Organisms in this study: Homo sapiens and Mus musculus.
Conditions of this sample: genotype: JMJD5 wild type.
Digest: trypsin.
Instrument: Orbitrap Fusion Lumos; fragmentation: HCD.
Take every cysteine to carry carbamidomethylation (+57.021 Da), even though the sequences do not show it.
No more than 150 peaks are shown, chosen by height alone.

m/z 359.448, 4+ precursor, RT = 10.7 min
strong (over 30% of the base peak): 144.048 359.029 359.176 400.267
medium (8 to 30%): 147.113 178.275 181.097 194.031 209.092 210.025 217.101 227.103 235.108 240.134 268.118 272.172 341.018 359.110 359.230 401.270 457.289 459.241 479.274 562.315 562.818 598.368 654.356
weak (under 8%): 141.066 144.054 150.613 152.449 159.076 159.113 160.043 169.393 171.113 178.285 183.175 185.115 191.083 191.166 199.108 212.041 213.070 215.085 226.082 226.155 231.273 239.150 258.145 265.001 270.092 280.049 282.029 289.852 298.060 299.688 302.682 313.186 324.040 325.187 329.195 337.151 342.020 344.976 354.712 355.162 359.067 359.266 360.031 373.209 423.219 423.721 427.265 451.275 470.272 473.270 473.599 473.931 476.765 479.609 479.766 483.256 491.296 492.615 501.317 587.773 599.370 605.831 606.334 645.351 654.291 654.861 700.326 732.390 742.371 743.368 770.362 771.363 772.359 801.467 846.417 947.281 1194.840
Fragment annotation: y1 (147.113) | a2 (199.108) | b2-18 (209.092) | b2 (227.103) | y5(2+) (299.688) | b3-18 (337.151) | y6-18(2+) (354.712) | b3 (355.162) | y3 (400.267) | y3 isotope (401.270) | y8(2+) (476.765) | b4 (483.256) | y4 (501.317) | y5 (598.368) | y5 isotope (599.370)
Best match: EPQKPEQPTPRK [99%]
Calculated mass: 1433.7627 Da
Cleavages seen: 7 of 11
Observed mass: 1433.763 Da